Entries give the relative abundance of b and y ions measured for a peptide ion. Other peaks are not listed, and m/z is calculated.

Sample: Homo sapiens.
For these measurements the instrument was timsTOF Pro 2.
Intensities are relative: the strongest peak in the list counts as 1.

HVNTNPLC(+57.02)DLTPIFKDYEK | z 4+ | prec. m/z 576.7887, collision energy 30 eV
	picco 237.135: 0.46 <b2>
	picco 283.638: 1.00 <b5 2+>
	picco 332.164: 0.30 <b6 2+>
	picco 341.674: 0.12 <y5 2+>
	picco 351.178: 0.41 <b3>
	picco 415.208: 0.65 <y6 2+>
	picco 439.219: 0.30 <y3>
	picco 452.225: 0.33 <b4>
	picco 520.277: 0.38 <y8 2+>
	picco 554.246: 0.35 <y4>
	picco 566.268: 0.63 <b5>
	picco 570.800: 0.37 <y9 2+>
	picco 627.342: 0.48 <y10 2+>
	picco 663.321: 0.25 <b6>
	picco 682.341: 0.40 <y5>
	picco 684.856: 0.31 <y11 2+>
	picco 764.871: 0.60 <y12 2+>
	picco 776.405: 0.41 <b7>
	picco 821.413: 0.41 <y13 2+>
	picco 829.409: 0.47 <y6>
	picco 942.493: 0.28 <y7>
	picco 977.485: 0.19 <y16 2+>
	picco 1039.546: 0.28 <y8>
	picco 1051.463: 0.29 <b9>
	picco 1140.594: 0.29 <y9>
	picco 1253.678: 0.04 <y10>
	picco 1368.705: 0.12 <y11>

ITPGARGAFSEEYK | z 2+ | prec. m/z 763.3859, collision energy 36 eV
	picco 310.176: 0.70 <y2>
	picco 439.219: 0.77 <y3>
	picco 871.478: 1.00 <b9>
	picco 1157.559: 0.85 <y10>
	picco 1216.596: 0.50 <b12>
	picco 1311.633: 0.65 <y12>

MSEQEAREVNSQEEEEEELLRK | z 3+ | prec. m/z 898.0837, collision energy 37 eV
	picco 394.237: 0.22 <y6 2+>
	picco 476.181: 0.52 <b4>
	picco 652.322: 1.00 <y10 2+>
	picco 759.828: 0.58 <b13 2+>
	picco 888.871: 0.66 <b15 2+>
	picco 916.510: 0.47 <y7>
	picco 1045.552: 0.54 <y8>
	picco 1060.473: 0.33 <b9>
	picco 1174.595: 0.06 <y9>
	picco 1237.586: 0.82 <y20 2+>
	picco 1273.569: 0.72 <b21 2+>
	picco 1281.102: 0.51 <y21 2+>
	picco 1303.638: 0.29 <y10>

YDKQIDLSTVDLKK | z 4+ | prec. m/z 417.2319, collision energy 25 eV
	picco 275.208: 0.50 <y2>
	picco 388.292: 0.34 <y3>
	picco 503.319: 0.25 <y4>
	picco 535.251: 0.46 <b4>
	picco 602.387: 0.55 <y5>
	picco 648.335: 0.36 <b5>
	picco 696.356: 0.33 <b12 2+>
	picco 703.435: 0.32 <y6>
	picco 763.362: 0.34 <b6>
	picco 790.467: 1.00 <y7>

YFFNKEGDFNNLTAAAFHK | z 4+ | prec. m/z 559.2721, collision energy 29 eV
	picco 284.172: 0.42 <y2>
	picco 311.139: 0.71 <b2>
	picco 350.676: 0.51 <b5 2+>
	picco 373.203: 0.58 <y7 2+>
	picco 431.240: 0.92 <y3>
	picco 458.207: 0.67 <b3>
	picco 502.277: 0.62 <y4>
	picco 573.314: 1.00 <y5>
	picco 574.756: 0.41 <b9 2+>
	picco 631.777: 0.38 <b10 2+>
	picco 644.352: 0.95 <y6>
	picco 745.399: 0.51 <y7>
	picco 972.526: 0.24 <y9>
	picco 1001.436: 0.16 <b8>
	picco 1086.569: 0.05 <y10>

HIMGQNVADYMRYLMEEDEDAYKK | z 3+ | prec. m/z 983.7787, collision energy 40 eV
	picco 251.150: 0.72 <b2>
	picco 509.308: 0.71 <y4>
	picco 753.378: 0.50 <y6>
	picco 780.382: 0.73 <b7>
	picco 868.405: 0.07 <y7>
	picco 966.446: 0.37 <b9>
	picco 976.944: 0.71 <b16 2+>
	picco 1126.490: 0.48 <y9>
	picco 1284.573: 0.47 <y21 2+>
	picco 1350.093: 1.00 <y22 2+>
	picco 1406.635: 0.16 <y23 2+>

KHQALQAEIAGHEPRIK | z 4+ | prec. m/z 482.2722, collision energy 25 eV
	picco 353.703: 0.97 <b6 2+>
	picco 418.741: 0.79 <y7 2+>
	picco 453.743: 0.85 <b8 2+>
	picco 454.259: 0.89 <y8 2+>
	picco 465.257: 0.60 <b4>
	picco 510.801: 0.85 <y9 2+>
	picco 513.351: 0.47 <y4>
	picco 578.341: 0.60 <b5>
	picco 610.841: 1.00 <y11 2+>
	picco 642.393: 0.67 <y5>
	picco 674.870: 0.91 <y12 2+>
	picco 706.399: 0.59 <b6>
	picco 707.365: 0.68 <b13 2+>
	picco 779.452: 0.24 <y6>
	picco 836.474: 0.32 <y7>
	picco 906.479: 0.22 <b8>
	picco 907.511: 0.46 <y8>
	picco 1220.675: 0.23 <y11>